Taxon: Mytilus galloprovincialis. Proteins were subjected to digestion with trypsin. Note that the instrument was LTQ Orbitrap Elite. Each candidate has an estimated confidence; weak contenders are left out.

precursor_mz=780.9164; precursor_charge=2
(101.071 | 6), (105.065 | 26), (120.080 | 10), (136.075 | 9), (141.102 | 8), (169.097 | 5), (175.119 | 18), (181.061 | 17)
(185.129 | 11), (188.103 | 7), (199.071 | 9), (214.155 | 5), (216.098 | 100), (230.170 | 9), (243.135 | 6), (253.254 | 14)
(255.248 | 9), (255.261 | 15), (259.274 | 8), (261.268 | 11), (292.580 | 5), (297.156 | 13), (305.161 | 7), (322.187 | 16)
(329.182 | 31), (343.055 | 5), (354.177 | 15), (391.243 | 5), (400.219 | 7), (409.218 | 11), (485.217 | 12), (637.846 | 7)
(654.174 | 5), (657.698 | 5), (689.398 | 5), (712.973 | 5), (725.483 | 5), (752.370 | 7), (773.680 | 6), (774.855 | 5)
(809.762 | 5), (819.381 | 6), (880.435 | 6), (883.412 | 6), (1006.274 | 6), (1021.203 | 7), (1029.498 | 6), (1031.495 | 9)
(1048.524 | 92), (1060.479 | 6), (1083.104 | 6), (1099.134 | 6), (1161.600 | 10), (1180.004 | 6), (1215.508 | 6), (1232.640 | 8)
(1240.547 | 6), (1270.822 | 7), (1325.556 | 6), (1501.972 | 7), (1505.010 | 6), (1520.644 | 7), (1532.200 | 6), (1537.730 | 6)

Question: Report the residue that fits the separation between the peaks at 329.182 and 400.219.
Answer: Gap of 71.037 observed, consistent with residue mass 71.037 for alanine (A).

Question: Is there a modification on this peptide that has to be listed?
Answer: No, none.

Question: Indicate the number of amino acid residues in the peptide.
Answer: 14 residues in total.

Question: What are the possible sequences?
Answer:
1) SQIAIPAQGMIEFR - 0.99

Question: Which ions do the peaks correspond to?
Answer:
101.071 immonium Q
120.080 immonium F
141.102 int. PA-CO
169.097 int. PA
175.119 y1
185.129 int. IA
188.103 a2
199.071 b2-NH3
216.098 b2
243.135 int. IE
297.156 int. PAQ
305.161 y2-NH3
322.187 y2
329.182 b3
354.177 int. PAQG
400.219 b4
485.217 int. PAQGM
752.370 y6
880.435 y7
1031.495 y9-NH3
1048.524 y9
1161.600 y10
1232.640 y11

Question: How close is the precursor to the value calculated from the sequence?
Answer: The theoretical value, m/z 780.9138, yields a relative error of +3.4 ppm.